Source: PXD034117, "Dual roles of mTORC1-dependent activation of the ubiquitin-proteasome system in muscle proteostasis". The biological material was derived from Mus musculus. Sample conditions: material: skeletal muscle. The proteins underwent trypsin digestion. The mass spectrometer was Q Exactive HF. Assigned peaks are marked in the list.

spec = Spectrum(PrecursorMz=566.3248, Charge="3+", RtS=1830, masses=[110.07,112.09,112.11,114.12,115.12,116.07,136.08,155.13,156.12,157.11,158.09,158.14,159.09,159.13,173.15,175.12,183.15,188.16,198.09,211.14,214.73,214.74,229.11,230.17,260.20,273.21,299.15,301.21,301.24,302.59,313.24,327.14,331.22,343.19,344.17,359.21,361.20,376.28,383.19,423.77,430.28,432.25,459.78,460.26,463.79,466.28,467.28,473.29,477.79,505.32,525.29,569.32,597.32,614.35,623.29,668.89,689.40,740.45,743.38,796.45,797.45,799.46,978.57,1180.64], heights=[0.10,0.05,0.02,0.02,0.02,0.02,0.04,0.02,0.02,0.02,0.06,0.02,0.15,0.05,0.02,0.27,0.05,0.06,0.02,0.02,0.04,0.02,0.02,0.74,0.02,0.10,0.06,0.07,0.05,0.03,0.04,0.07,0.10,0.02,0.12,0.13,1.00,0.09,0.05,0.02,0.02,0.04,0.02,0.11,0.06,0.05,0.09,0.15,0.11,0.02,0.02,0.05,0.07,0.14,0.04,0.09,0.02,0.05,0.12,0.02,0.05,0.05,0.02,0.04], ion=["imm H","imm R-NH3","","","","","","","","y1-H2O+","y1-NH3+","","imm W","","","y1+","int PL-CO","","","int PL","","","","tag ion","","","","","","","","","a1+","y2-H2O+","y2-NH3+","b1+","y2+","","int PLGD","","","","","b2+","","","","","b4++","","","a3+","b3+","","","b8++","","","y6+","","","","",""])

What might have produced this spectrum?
{"[TMT6plex]-ETHK[TMT6plex]PLGDWR": "secure, 99%"}

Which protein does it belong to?
Delta-1-pyrroline-5-carboxylate dehydrogenase, mitochondrial (Aldh4a1, Q8CHT0), residues 548 to 557.

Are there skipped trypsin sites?
Count: 0.

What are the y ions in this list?
y1, y2 and y6.

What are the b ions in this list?
b1, b2, b3, b4 and b8.